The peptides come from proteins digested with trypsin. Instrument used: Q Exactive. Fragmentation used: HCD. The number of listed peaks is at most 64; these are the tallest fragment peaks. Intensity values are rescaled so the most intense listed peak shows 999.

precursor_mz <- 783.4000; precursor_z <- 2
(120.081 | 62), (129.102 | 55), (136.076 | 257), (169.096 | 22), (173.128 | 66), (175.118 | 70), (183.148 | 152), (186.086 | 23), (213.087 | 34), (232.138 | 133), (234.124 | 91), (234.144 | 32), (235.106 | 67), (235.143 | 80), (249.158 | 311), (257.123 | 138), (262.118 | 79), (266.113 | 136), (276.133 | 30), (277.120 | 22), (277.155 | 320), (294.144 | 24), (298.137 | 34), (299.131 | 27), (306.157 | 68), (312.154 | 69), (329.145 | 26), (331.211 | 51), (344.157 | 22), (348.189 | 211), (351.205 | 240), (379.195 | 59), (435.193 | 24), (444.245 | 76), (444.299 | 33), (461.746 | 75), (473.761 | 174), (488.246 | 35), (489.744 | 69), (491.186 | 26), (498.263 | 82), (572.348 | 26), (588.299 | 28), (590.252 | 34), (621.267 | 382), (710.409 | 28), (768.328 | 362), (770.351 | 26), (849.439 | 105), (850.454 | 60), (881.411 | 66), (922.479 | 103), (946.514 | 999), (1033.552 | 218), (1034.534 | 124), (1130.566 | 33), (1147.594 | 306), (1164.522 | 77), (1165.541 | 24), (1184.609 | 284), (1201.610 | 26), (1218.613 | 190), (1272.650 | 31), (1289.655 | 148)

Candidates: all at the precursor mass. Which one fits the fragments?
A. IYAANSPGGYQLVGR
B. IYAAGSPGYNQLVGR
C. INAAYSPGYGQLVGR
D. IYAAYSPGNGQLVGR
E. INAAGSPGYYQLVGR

Candidate A: IYAANSPGGYQLVGR. How many b and y ions match? 13 for A, 10 for B, 8 for C, 10 for D and 5 for E.

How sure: very high, 99%
Identified fragments: {"imm. Y": 136.076, "y1": 175.118, "internal-AN": 186.086, "y2": 232.138, "internal-YA": 235.106, "a2": 249.158, "internal-AAN": 257.123, "b2": 277.155, "y3": 331.211, "internal-AANS": 344.157, "b3": 348.189, "y4": 444.299, "y9 2+": 473.761, "y5": 572.348, "y9": 946.514, "y10": 1033.552, "y11-NH3": 1130.566, "y11": 1147.594, "y12-NH3": 1201.610, "y12": 1218.613, "y13-NH3": 1272.650, "y13": 1289.655}